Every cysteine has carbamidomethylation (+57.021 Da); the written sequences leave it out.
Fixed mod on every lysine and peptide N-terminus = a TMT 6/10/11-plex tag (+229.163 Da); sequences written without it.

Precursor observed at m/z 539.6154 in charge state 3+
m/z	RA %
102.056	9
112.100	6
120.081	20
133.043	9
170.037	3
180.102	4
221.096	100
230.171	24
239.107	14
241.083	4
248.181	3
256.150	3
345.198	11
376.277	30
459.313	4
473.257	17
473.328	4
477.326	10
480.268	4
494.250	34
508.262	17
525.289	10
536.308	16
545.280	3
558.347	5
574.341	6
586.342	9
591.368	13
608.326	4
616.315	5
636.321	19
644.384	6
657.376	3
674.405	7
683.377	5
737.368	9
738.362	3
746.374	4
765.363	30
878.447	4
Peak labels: {"376.277": "y1", "536.308": "y2", "683.377": "y3", "473.257": "b2", "586.342": "b3", "746.374": "b4", "558.347": "a3", "102.056": "immonium E", "120.081": "immonium F", "133.043": "immonium C(cam)", "230.171": "whole tag"}
Proposed peptide: ENLCSTFCK
Reliability: 99%
Mods: only the fixed ones; Molecular formula: C63[13C]8H115N15[15N]2O21S2; Calculated mass: 1615.8104 Da; Precursor error: +8.6 ppm; Bonds covered: 6 of 8; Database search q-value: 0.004; From protein: Alpha-S2-casein (CSN1S2, P02663); Location: 48-56; Precursor neutral mass: 1615.824 Da
Apparently also in the isolation window: DYQELM[+15.9949]NTK (3+, m/z 539.29): y2 477.326, b2 508.262, y3 591.368, b3 636.321, b4 765.363, b5 878.447

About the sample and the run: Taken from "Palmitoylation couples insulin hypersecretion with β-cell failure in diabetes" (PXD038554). The sample material stems from Mus musculus. Experimental condition: material: pancreatic islets; extract: acyl-RAC palmitoylated protein enrichment. For digestion, trypsin was used. Mass spectrometer: Q Exactive HF.